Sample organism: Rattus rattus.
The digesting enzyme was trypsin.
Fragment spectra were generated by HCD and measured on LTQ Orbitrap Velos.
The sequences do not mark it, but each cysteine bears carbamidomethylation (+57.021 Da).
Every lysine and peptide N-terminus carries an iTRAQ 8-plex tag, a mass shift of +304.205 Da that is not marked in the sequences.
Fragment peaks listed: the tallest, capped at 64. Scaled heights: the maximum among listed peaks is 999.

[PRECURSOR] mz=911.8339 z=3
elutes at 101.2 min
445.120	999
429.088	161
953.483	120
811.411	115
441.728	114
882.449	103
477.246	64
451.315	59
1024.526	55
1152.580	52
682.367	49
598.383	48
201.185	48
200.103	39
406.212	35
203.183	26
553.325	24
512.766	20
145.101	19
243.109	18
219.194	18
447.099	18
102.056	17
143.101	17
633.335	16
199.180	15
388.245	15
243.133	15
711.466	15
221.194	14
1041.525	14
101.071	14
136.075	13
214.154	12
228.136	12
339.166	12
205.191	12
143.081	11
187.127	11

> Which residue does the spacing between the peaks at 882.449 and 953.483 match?
A residue mass of 71.037, that of alanine (A), matches the observed gap of 71.034.

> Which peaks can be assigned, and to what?
953.483 (b6) | 811.411 (b4) | 882.449 (b5) | 451.315 (y1) | 1024.526 (b7) | 1152.580 (b8) | 682.367 (b3) | 598.383 (y2) | 553.325 (b2) | 102.056 (imm E) | 711.466 (y3) | 101.071 (imm Q)

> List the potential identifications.
TFEEAAAQLLESSVQNLFK [99%]

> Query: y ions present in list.
y1, y2 and y3.

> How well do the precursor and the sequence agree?
The calculated m/z is 911.8355, so the error is -1.7 ppm.